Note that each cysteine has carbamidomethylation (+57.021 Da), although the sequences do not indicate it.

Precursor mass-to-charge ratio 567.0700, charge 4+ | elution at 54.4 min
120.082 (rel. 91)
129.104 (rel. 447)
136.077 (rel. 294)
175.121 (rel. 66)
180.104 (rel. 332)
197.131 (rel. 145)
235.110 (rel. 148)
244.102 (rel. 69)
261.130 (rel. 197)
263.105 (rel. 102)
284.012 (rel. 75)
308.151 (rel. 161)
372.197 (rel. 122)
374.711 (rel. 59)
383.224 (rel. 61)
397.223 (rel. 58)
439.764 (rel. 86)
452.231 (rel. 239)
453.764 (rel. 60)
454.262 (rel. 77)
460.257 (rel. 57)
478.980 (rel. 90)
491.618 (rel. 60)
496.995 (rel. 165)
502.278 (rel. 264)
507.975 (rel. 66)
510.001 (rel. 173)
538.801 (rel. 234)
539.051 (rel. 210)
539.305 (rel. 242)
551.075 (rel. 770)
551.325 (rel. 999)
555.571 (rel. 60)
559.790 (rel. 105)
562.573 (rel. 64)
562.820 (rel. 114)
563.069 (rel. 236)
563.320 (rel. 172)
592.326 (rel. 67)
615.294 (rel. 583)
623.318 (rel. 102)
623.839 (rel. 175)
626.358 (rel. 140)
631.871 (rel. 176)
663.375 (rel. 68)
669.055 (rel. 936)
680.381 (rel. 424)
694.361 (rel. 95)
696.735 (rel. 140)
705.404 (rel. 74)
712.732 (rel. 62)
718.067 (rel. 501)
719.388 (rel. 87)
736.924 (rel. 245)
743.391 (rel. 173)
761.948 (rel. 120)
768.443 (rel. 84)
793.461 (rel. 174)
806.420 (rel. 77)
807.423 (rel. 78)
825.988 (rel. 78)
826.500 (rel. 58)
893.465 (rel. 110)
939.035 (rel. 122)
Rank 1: IM[Oxidation]KYQLLLKDFLKYYNR
Match confidence: confident, 99%
PTMs: oxidation on M2
Molecular formula: C108H169N25O26S
Precursor error: +5.2 ppm
Explained intensity: 76%
Bonds covered: 14 of 16
Neutral mass: 2264.251 Da
Order taken from the database: Y4-Q5, Y15-N16
Marked peaks: immonium F 120.082, immonium Y 136.077, y1 175.121, b2-64 197.131, int DF-28 235.110, b2 261.130, int DF 263.105, y4^2 308.151, y5^2 372.197, b6^2 397.223, y3 452.231, b7^2 453.764, y11^3 491.618, y7^2 502.278, y16^4 538.801, y16^4 isotope 539.051, y16^4 2nd isotope 539.305, p-64^4 551.075, p-64^4 isotope 551.325, y8^2 559.790, p-18^4 562.573, p-17^4 562.820, p-17^4 isotope 563.069, p-17^4 2nd isotope 563.320, y4 615.294, y9^2 623.839, y14^3 626.358, b10^2 631.871, y15^3 669.055, y10^2 680.381, b11^2 705.404, y16^3 718.067, y11^2 736.924, y5 743.391, b12^2 761.948, y12^2 793.461, b13^2 825.988, y14^2 939.035

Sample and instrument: The sample derives from Homo sapiens. Protein digestion was performed with trypsin. Fragmentation used: HCD.